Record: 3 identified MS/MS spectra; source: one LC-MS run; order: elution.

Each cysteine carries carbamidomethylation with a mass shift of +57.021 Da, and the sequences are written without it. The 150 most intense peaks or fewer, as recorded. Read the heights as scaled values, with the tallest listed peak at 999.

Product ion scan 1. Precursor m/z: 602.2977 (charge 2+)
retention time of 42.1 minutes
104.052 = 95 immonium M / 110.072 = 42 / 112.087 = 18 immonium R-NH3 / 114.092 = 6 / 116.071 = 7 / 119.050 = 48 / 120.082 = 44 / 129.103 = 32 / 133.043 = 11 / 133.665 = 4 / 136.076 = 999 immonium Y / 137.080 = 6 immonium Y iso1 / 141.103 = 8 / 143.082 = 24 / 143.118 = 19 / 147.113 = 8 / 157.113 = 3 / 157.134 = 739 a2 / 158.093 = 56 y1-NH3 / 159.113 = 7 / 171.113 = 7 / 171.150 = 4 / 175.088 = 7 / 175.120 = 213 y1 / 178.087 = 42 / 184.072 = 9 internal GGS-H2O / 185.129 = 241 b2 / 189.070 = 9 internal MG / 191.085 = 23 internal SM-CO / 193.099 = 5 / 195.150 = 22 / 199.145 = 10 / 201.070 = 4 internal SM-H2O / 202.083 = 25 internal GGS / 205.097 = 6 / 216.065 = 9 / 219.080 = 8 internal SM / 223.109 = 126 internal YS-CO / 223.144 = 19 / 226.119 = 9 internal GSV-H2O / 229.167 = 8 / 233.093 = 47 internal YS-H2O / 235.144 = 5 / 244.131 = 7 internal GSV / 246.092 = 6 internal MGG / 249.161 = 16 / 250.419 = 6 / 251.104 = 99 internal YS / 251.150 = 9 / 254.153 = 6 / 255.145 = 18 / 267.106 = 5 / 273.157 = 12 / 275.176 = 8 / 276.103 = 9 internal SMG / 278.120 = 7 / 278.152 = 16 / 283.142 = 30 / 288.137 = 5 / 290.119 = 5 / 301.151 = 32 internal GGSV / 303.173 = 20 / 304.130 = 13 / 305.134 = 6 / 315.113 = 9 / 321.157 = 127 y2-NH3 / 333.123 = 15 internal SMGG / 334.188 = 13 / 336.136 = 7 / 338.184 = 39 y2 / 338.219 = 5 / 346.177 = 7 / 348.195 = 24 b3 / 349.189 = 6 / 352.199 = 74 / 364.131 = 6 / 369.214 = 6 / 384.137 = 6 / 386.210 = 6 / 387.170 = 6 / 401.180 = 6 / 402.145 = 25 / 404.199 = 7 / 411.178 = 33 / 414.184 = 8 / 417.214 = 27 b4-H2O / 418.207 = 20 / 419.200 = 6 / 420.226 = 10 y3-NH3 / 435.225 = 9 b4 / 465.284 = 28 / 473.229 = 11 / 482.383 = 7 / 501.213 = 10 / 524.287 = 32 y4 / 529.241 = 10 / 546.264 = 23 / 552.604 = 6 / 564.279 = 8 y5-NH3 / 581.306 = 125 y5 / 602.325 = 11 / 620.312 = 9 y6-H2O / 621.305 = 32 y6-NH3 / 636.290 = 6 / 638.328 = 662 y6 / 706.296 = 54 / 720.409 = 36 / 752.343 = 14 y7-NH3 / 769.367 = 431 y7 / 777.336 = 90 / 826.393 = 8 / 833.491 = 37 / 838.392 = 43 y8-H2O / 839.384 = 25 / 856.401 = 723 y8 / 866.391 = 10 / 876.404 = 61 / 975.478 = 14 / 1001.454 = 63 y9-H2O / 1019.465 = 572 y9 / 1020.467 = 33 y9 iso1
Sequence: AIYSMGGSVYR (prob. 99%)
Elemental formula: C53H82N14O16S
Theoretical neutral mass: 1202.5754 Da
Error: +4.5 ppm
Backbone bonds with an ion: 8 of 10

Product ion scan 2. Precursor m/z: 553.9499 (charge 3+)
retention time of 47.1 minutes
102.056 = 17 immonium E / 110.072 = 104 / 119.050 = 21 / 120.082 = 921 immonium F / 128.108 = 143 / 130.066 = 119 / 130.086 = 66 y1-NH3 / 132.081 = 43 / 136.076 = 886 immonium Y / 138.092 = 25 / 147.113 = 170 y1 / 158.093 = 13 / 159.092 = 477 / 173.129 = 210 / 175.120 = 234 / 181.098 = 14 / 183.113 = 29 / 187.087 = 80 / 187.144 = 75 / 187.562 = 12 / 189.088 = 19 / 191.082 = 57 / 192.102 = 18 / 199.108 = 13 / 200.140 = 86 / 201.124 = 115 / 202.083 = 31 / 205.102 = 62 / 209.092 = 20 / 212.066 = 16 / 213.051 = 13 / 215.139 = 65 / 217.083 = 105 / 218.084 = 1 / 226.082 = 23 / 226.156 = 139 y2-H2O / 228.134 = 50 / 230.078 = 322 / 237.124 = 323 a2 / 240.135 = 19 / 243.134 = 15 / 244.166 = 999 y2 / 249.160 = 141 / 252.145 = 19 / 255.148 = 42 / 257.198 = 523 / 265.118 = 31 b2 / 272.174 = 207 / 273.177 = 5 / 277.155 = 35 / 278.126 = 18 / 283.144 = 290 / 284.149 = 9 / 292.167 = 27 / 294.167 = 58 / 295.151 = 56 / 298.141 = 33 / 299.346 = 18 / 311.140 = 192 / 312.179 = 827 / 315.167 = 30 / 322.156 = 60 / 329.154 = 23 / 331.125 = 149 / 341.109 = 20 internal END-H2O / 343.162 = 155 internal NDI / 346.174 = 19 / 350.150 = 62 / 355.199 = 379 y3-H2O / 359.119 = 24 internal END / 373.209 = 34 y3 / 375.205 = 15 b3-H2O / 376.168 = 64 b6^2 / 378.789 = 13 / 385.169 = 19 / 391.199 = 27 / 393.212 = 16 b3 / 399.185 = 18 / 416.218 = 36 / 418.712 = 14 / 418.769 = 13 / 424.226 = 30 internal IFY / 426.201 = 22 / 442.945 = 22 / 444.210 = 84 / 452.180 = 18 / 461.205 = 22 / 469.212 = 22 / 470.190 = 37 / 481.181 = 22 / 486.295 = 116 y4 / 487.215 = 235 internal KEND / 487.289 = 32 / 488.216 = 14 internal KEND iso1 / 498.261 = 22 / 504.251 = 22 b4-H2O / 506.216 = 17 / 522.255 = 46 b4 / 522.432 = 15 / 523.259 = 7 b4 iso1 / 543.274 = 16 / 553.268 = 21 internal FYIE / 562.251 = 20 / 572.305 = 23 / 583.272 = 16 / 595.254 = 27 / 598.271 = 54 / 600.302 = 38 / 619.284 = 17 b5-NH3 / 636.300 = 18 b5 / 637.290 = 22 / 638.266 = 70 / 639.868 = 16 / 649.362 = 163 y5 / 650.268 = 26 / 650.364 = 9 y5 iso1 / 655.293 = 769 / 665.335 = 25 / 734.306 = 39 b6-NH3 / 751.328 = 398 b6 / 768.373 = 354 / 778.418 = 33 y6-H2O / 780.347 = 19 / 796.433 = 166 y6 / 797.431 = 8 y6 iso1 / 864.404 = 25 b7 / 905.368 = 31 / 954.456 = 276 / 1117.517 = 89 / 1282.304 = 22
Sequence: TYKENDIFYIEPK (prob. 99%)
Elemental formula: C78H114N16O24
Theoretical neutral mass: 1658.8192 Da
Error: +5.2 ppm
Backbone bonds with an ion: 11 of 12
Apparently also in the isolation window: VTDNLYWIGGNDHR (3+), giving y1 = 175.120; b2 = 201.124; y2 = 312.179; y5 = 598.271; y6 = 655.293; y7 = 768.373; y8 = 954.456; y9 = 1117.517

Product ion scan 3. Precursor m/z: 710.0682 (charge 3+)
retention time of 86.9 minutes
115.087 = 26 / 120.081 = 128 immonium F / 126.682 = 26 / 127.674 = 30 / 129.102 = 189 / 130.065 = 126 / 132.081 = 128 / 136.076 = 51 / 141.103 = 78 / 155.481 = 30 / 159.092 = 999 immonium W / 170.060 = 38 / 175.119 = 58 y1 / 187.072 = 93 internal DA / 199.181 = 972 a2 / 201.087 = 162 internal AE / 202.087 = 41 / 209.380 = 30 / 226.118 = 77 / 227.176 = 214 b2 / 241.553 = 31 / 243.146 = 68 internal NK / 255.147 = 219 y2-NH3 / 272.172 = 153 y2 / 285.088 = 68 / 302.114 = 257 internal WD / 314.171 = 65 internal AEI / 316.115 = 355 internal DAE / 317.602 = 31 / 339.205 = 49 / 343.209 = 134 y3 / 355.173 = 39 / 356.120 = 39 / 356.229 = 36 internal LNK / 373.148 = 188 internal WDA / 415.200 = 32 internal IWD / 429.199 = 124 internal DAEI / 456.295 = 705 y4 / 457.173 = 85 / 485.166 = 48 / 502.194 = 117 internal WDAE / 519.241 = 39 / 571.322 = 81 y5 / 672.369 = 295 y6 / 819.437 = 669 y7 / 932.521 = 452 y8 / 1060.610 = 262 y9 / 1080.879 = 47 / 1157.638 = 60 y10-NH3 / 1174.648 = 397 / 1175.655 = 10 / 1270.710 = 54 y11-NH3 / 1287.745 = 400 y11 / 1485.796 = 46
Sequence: LIWDAEILNKLFTDIAPR (prob. 99%)
Elemental formula: C100H158N24O27
Theoretical neutral mass: 2127.1728 Da
Error: +4.7 ppm
Backbone bonds with an ion: 11 of 17

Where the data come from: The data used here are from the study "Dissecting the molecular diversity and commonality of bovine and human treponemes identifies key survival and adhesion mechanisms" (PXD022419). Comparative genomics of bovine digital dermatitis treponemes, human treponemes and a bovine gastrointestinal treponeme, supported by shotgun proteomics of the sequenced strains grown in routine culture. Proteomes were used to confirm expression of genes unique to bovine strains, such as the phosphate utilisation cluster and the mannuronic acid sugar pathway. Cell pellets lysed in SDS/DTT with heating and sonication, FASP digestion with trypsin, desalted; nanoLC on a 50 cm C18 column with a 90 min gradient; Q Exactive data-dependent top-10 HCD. Conditions of this sample: material: cell pellet. The digesting enzyme was trypsin. Which instrument? Q Exactive.